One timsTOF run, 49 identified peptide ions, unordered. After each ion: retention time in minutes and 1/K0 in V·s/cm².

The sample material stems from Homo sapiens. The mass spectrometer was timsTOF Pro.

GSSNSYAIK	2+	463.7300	16.3	0.793
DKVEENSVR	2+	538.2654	7.2	0.854
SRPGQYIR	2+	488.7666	12.9	0.832
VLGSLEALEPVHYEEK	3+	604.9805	63.6	0.898
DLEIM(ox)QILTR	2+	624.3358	71.2	0.932
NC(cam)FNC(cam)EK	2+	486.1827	11.3	0.805
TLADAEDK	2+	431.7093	13.9	0.777
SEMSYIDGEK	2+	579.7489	35.2	0.877
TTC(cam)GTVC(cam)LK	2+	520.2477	23.7	0.877
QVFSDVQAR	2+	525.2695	31.5	0.878
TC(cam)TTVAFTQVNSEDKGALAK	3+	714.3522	44.6	0.986
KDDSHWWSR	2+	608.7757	25.7	0.907
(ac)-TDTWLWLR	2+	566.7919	71.4	0.883
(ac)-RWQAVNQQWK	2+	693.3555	38.3	0.970
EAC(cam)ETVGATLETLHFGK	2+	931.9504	64.5	1.221
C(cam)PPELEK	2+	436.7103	20.3	0.802
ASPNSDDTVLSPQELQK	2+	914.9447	47.6	1.088
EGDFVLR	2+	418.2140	39.5	0.777
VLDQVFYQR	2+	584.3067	50.5	0.892
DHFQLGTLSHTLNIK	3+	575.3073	59.6	0.892
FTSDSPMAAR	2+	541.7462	28.6	0.855
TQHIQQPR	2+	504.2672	3.3	0.840
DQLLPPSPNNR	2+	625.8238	40.5	0.910
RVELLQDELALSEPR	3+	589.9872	63.4	0.894
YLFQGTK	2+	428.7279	33.9	0.778
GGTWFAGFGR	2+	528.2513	62.7	0.840
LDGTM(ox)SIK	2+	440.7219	35.7	0.778
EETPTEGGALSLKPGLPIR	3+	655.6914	61.3	0.972
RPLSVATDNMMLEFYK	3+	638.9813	70.2	0.880
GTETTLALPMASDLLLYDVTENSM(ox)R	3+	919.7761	103.5	0.999
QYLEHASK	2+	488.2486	6.7	0.830
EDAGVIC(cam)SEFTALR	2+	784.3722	67.5	1.022
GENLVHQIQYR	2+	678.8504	35.6	0.977
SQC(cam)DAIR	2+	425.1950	8.4	0.771
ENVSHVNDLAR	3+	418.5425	23.9	0.774
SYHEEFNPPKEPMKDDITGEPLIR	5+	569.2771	54.8	0.897
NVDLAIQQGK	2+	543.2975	35.5	0.857
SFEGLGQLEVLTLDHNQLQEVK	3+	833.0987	84.5	0.962
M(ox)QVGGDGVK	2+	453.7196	10.0	0.794
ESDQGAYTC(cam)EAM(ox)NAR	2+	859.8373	25.8	1.039
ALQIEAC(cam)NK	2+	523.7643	27.7	0.857
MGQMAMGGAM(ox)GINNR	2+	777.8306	37.4	1.005
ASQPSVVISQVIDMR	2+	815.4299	75.0	1.094
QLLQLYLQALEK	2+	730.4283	88.5	1.013
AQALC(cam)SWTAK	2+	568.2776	36.2	0.893
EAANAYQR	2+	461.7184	5.6	0.776
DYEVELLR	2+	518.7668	58.5	0.883
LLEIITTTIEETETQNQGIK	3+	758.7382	90.3	0.975
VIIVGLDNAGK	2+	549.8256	51.3	0.887